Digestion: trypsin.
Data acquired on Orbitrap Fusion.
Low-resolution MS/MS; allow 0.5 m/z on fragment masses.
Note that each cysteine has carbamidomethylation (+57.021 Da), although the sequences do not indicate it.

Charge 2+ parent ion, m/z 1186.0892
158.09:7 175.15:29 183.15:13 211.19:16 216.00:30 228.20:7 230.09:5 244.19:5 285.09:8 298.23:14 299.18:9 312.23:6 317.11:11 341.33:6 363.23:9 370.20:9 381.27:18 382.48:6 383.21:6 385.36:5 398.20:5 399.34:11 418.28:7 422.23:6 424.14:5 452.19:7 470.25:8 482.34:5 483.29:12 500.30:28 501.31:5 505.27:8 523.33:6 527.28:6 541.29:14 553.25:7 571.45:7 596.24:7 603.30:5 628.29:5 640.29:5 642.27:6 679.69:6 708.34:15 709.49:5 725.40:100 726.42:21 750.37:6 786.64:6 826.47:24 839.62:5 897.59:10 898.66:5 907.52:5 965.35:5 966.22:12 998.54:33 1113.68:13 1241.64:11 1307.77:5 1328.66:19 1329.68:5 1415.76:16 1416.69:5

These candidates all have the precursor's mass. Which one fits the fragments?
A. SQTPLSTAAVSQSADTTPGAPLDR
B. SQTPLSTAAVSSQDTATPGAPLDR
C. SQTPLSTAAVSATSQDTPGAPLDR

B, SQTPLSTAAVSSQDTATPGAPLDR.

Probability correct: 99%
Annotated peaks:
mz,ion
158.09,y1-NH3
175.15,y1
216.00,b2
317.11,b3
482.34,y4-H2O
483.29,y4-NH3
500.30,y4
501.31,y4 13C
527.28,b5
553.25,y5-H2O
571.45,y5
596.24,b6-H2O
628.29,y6
708.34,y7-NH3 or y14 2+
725.40,y7
726.42,y7 13C
826.47,y8
897.59,y9
898.66,y9 13C
998.54,y10
1113.68,y11
1241.64,y12
1328.66,y13
1329.68,y13 13C
1415.76,y14
1416.69,y14 13C